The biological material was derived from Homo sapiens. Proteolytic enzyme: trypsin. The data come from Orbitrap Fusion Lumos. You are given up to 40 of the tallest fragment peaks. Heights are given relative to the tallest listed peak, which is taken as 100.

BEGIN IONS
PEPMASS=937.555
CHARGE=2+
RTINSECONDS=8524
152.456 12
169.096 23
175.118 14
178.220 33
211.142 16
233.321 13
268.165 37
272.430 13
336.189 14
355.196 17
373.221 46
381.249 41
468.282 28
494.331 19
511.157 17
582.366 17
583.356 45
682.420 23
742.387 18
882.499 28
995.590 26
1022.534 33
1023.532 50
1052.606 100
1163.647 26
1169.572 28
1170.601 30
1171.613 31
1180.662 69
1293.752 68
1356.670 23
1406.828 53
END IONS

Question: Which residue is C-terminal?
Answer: R, that is, arginine.

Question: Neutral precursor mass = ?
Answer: 1873.095 Da, the result of (m/z minus 1.00728) times 2.

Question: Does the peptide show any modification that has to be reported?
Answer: No, nothing to report.

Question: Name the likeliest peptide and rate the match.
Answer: LSPAVLLQGLAEVPIPTR (99%)

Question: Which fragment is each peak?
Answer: internal-PA at 169.096, y1 at 175.118, internal-PI at 211.142, internal-PAV at 268.165, internal-SPAV at 355.196, y3 at 373.221, internal-PAVL at 381.249, b5 at 468.282, internal-PAVLL at 494.331, y5 at 583.356, y6 at 682.420, y8 at 882.499, y9 at 995.590, y10 at 1052.606, y11-NH3 at 1163.647, y11 at 1180.662, y12 at 1293.752, y13 at 1406.828

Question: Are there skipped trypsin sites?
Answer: Count: 0.

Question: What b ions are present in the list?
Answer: b5.